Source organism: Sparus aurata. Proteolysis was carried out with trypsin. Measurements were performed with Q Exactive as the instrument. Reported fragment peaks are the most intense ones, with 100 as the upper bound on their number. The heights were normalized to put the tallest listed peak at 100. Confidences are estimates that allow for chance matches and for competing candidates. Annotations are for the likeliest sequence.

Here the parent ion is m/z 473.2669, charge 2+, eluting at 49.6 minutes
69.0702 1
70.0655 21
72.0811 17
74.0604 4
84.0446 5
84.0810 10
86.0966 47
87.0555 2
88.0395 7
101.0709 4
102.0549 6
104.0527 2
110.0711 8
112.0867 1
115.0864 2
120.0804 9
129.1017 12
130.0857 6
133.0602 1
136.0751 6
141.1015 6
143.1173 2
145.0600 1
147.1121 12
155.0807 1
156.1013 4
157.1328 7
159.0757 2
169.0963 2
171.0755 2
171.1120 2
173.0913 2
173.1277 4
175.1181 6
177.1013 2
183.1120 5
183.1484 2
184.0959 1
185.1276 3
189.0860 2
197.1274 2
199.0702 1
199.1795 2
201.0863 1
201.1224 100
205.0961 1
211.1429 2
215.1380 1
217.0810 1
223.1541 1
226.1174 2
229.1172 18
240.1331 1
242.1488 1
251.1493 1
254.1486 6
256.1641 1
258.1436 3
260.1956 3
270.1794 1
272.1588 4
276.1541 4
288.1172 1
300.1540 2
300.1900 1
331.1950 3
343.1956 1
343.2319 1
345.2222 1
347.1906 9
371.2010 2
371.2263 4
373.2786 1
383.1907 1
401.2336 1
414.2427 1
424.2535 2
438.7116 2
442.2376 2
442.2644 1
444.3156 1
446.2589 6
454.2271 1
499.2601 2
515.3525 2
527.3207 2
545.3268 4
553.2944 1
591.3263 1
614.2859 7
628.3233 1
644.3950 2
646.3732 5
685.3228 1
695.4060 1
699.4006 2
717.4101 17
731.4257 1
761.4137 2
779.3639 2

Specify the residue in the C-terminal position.
Lysine [K].

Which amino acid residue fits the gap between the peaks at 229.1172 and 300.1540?
Gap 71.0368: alanine (A), residue mass 71.0371.

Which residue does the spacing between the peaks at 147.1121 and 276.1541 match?
The difference is 129.0420, which corresponds to glutamate (E), residue mass 129.0426.

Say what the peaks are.
m/z 147.11: y1 +K
m/z 276.15: y2 +E
m/z 347.19: y3 +A
m/z 446.26: y4 +V
m/z 545.33: y5 +V
m/z 646.37: y6 +T
m/z 717.41: y7 +A
m/z 229.12: b2 +DI
m/z 300.15: b3 +A
m/z 129.10: y1-H2O
m/z 130.09: y1-NH3
m/z 258.14: y2-H2O
m/z 527.32: y5-H2O
m/z 699.40: y7-H2O
m/z 383.19: b4-H2O
m/z 88.04: a1
m/z 201.12: a2
m/z 272.16: a3
m/z 143.12: VA-CO internal
m/z 155.08: AT-H2O internal
m/z 157.13: IA-CO internal
m/z 171.11: VA internal
m/z 173.09: AT internal
m/z 185.13: IA internal
m/z 201.09: AE internal
m/z 270.18: VVA internal
m/z 300.19: TVV internal
m/z 371.23: ATVV internal
m/z 72.08: imm(V)
m/z 74.06: imm(T)
m/z 84.04: imm(E-H2O)
m/z 84.08: imm(K-NH3)
m/z 86.10: imm(L/I)
m/z 102.05: imm(E)

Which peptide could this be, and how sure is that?
1) DIATVVAEK (very strong, 99%)

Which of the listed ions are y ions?
y1, y2, y3, y4, y5, y6 and y7.